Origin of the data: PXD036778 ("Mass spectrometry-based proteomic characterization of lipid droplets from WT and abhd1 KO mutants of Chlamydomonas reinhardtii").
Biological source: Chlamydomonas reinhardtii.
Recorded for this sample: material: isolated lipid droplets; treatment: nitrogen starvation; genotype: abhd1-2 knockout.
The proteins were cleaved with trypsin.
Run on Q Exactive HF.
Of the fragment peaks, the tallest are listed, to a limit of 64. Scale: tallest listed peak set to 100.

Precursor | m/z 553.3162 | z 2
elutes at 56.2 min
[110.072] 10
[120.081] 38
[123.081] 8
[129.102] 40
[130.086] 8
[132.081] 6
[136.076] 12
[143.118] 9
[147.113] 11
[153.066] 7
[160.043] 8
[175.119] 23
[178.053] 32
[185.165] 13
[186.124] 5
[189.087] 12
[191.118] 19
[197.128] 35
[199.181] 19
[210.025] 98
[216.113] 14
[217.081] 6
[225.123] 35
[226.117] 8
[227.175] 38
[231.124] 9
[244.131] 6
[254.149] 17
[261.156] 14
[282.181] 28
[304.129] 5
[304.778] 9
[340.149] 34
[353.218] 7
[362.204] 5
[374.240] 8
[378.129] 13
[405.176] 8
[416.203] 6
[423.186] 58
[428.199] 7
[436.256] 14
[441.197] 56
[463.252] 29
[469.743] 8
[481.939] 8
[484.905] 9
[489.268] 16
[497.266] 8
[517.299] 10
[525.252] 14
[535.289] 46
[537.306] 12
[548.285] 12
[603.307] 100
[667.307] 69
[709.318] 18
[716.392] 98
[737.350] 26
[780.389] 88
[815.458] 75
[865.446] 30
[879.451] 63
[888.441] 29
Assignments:
147.113 → y1
362.204 → y4
463.252 → y5
667.307 → y7
780.389 → y8
227.175 → b2
129.102 → y1-H2O
130.086 → y1-NH3
186.124 → y2-H2O
603.307 → y7-CH4SO
716.392 → y8-CH4SO
815.458 → y9-CH4SO
199.181 → a2
Proposed peptide: ILVLGM[Oxidation]TGTGK [high]
Formula: C48H88N12O15S | Theoretical neutral mass: 1104.6213 Da | Precursor mass error: -3.1 ppm | Bond coverage: 6 of 10 | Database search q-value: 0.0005 | Taxon: Chlamydomonas reinhardtii | Residues the ladder does not order: G5-M6, G8-G10